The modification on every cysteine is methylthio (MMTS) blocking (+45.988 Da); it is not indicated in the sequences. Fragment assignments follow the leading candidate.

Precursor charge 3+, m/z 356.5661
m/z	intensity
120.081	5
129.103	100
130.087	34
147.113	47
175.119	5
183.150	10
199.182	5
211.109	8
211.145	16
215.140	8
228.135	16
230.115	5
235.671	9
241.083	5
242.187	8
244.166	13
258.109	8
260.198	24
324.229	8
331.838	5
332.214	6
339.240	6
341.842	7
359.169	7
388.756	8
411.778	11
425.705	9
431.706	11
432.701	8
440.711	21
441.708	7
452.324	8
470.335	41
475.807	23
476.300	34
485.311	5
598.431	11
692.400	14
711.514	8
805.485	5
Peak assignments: 147.113 = y1 +K, 260.198 = y2 +I, 470.335 = y4 +PI, 235.671 = y4++, 598.431 = y5 +K, 711.514 = y6 +I, 228.135 = b2 +VQ, 129.103 = y1-H2O, 130.087 = y1-NH3, 242.187 = y2-H2O, 452.324 = y4-H2O, 411.778 = y7-H2O++, 475.807 = y8-H2O++, 476.300 = y8-NH3++, 211.109 = b2-NH3, 183.150 = int. PI-CO, 211.145 = int. PI, 230.115 = int. QE-CO, 258.109 = int. QE, 324.229 = int. PII, 339.240 = int. IKP
Candidate sequences:
  VQEIKPIIK | near certain, 99%
Modified residues: none | Theoretical neutral mass: 1066.6750 Da | Precursor error: +1.3 ppm | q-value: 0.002 | Residues whose order the peaks leave open: V1-Q2, P6-I7

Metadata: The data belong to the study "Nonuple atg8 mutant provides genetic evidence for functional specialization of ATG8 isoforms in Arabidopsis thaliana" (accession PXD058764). The sample was sourced from Arabidopsis thaliana. Sample conditions: strain: Col-0; material: seedlings, 7-day-old; extract: streptavidin pull-down of biotinylated proteins, on-bead trypsin digest. Proteolysis: trypsin. Note that the data were acquired on Orbitrap Exploris 480 with HCD fragmentation.